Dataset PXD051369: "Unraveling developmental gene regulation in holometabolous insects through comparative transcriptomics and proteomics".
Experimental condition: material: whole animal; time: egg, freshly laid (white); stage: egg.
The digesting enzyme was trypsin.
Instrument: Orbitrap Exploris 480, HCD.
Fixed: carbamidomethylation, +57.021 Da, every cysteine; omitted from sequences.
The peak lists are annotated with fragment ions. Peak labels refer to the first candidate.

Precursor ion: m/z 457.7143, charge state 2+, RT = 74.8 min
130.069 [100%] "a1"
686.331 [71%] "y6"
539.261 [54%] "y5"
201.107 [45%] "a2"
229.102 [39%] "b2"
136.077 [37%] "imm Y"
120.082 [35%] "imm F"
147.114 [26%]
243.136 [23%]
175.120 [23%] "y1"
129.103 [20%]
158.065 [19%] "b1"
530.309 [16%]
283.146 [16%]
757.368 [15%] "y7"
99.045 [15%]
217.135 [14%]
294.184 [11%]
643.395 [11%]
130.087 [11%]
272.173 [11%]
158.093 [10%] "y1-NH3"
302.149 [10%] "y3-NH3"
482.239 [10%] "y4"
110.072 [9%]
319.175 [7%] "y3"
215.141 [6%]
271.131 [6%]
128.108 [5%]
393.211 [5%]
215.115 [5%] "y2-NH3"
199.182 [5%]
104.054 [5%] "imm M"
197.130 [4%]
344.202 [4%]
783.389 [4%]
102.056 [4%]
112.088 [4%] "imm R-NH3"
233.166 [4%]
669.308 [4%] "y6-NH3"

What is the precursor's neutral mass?
Evaluating 2 × (m/z − 1.00728) gives 913.414 Da.

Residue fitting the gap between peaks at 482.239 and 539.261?
Taking the difference yields 57.022, in agreement with glycine (G), residue mass 57.021.

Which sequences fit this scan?
  (+26.02)-MAFGYSGR 90%

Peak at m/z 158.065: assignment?
The peak at m/z 158.065 is b1: the first residue (M), charge 1+.